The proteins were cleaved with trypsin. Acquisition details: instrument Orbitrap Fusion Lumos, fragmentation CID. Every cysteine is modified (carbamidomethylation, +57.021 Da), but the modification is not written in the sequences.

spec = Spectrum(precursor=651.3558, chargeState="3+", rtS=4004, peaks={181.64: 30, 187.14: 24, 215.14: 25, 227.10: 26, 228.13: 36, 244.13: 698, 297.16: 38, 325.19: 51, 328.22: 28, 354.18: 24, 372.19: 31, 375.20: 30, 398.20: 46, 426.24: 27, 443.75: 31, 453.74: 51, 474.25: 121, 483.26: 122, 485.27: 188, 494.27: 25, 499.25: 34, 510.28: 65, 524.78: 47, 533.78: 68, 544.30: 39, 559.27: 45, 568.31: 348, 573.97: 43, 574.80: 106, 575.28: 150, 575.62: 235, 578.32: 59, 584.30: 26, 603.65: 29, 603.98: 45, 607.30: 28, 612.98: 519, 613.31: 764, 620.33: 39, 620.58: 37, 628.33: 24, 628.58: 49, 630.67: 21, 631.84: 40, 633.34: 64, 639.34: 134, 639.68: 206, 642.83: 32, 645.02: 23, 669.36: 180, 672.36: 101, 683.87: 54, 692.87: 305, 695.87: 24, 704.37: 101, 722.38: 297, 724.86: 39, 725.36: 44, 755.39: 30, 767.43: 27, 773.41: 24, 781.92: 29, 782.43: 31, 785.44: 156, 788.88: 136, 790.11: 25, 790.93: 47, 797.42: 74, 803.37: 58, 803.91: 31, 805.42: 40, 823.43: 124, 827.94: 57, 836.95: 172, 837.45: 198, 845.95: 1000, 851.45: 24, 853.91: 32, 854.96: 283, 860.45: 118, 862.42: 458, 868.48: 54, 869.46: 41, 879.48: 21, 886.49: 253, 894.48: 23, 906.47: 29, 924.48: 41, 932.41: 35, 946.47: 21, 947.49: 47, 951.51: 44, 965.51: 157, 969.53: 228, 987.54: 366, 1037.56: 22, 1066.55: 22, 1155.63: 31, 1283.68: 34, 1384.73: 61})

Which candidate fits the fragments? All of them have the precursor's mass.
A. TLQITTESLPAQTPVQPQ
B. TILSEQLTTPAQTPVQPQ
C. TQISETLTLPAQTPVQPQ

Answer: B, TILSEQLTTPAQTPVQPQ. How many b and y ions match? 11 for A, 17 for B and 12 for C.

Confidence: fairly confident, 90%
Peak assignments:
m/z 187.14: a2+
m/z 215.14: b2+
m/z 227.10: y2-NH3+
m/z 244.13: y2+
m/z 297.16: internal PAQ
m/z 325.19: internal PVQ
m/z 328.22: b3+
m/z 354.18: y3-H2O+
m/z 372.19: y3+
m/z 398.20: internal TPAQ
m/z 426.24: internal QTPV
m/z 544.30: b5+
m/z 568.31: y5+
m/z 669.36: y6+
m/z 672.36: b6+
m/z 767.43: b7-H2O+
m/z 785.44: b7+
m/z 797.42: y7+
m/z 868.48: b8-H2O+
m/z 869.46: b8-NH3+
m/z 886.49: b8+
m/z 947.49: y9-H2O+
m/z 965.51: y9+
m/z 969.53: b9-H2O+
m/z 987.54: b9+
m/z 1066.55: y10+
m/z 1155.63: b11+
m/z 1283.68: b12+
m/z 1384.73: b13+